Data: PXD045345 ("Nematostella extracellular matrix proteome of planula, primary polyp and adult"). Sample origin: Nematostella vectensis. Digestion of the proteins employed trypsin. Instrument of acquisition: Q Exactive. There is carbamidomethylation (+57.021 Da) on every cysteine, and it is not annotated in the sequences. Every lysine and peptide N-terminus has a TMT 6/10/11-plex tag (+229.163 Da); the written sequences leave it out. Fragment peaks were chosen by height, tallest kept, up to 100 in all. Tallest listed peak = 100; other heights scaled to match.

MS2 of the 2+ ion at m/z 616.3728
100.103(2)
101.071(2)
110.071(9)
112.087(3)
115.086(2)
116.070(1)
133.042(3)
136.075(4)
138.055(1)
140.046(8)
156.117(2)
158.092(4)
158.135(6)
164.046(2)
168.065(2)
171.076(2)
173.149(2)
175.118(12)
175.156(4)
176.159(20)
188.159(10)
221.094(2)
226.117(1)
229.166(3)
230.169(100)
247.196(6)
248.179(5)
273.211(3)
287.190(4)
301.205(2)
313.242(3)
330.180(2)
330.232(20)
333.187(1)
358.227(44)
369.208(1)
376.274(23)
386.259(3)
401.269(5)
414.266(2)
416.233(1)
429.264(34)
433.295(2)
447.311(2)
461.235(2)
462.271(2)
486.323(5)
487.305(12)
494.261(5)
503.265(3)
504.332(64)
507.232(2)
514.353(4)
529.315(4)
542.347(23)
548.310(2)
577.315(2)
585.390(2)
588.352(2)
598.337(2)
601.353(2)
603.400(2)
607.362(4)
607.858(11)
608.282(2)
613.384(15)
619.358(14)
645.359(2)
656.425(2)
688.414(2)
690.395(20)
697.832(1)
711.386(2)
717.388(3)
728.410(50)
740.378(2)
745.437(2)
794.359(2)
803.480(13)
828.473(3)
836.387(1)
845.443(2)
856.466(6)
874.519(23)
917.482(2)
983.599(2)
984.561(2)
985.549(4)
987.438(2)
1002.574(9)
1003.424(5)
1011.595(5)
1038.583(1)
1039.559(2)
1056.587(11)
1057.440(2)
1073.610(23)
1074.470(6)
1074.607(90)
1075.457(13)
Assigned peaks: {"101.071": "imm(Q)", "230.169": "tag ion", "330.232": "a_1", "358.227": "b_1", "376.274": "y_1", "401.269": "a_2", "429.264": "b_2", "486.323": "y_2-H2O", "487.305": "y_2-NH3", "504.332": "y_2", "514.353": "a_3", "542.347": "b_3", "585.390": "a_4", "601.353": "y_3-H2O", "607.362": "p-H2O²⁺", "607.858": "p-NH3²⁺", "613.384": "b_4", "619.358": "y_3", "690.395": "y_4", "711.386": "b_5-NH3", "728.410": "b_5", "803.480": "y_5", "828.473": "a_6", "856.466": "b_6", "874.519": "y_6"}
Interpretation: QALADQK
P(correct): 99%
Lower-ranked matches: nothing close
Elemental formula: C48[13C]8H96N12[15N]2O16
Explained intensity: 58%
Bonds covered: 6 of 6
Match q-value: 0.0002
From protein: RNA helicase (NEMVEDRAFT_v1g177626, A7RGM4)
Protein positions: 325-331
Protein's organism: Nematostella vectensis
Stretches of unproven order: none